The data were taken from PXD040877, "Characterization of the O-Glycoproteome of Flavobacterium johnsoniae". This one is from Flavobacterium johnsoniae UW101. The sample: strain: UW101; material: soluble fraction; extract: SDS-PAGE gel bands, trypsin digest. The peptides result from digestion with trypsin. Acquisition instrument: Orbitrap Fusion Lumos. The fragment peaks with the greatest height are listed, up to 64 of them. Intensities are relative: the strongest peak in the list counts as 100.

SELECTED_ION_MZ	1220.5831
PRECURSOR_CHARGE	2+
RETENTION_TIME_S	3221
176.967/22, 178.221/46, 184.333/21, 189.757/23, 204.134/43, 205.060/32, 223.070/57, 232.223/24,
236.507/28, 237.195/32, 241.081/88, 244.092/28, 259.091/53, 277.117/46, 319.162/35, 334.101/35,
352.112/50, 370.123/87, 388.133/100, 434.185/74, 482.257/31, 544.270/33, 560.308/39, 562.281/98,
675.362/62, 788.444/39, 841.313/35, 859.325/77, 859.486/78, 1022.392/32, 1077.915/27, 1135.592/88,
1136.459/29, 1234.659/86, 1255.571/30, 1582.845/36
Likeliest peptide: (ac)-ESELDNEFSIVFEALLKDDGK
Certainty: probable
Calculated mass: 2439.1693 Da
Cleavages seen: 12 of 20
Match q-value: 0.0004
Source protein: UDP-N-acetylglucosamine--N-acetylmuramyl-(pentapeptide) pyrophosphoryl-undecaprenol N-acetylglucosamine transferase (murG, A5FIY3)
Precursor neutral mass: 2439.152 Da
Order taken from the database: E1-S2, L4-E7, F8-I10, F12-E13, G20-K21
Matched peaks:
- 204.134: y2
- 241.081: b2-H2O
- 244.092: int(NE)
- 259.091: b2
- 277.117: int(EF)
- 319.162: y3
- 370.123: b3-H2O
- 388.133: b3
- 434.185: y4
- 544.270: y5-H2O
- 562.281: y5
- 675.362: y6
- 788.444: y7
- 841.313: b7-H2O
- 859.325: b7
- 859.486: y8
- 1135.592: y10
- 1234.659: y11